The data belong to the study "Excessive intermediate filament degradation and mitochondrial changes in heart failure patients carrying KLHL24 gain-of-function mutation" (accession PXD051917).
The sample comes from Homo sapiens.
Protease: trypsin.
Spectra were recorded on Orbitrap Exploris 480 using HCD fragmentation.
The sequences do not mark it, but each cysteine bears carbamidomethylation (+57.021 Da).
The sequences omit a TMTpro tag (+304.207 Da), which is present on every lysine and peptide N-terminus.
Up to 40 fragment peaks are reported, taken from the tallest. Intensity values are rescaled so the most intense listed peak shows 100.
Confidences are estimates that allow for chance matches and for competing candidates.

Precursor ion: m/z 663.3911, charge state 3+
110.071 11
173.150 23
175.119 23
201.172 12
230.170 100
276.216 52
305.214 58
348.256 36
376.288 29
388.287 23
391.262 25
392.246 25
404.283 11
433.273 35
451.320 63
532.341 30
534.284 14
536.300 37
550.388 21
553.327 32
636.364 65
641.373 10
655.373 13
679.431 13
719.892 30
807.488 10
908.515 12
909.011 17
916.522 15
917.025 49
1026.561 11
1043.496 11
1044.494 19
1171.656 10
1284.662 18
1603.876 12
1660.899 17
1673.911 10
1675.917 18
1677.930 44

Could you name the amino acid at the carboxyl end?
Residue: lysine (K).

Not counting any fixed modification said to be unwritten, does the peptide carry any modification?
None to report.

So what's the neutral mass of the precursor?
M = (m/z − 1.00728) × 3 = 1987.151 Da.

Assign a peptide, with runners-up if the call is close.
SKNNEQEVK
Confidence: confident
Next best: none in contention

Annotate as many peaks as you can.
305.21  tag ion
392.25  b1
451.32  y1
550.39  y2
655.37  b6++
679.43  y3
719.89  b7++
807.49  y4

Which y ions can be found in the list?
y1, y2, y3 and y4.

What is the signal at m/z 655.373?
The peak at m/z 655.373 is assigned to b6++, which represents the first 6 residues (SKNNEQ), charge 2+.

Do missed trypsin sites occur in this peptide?
1 missed: after K2.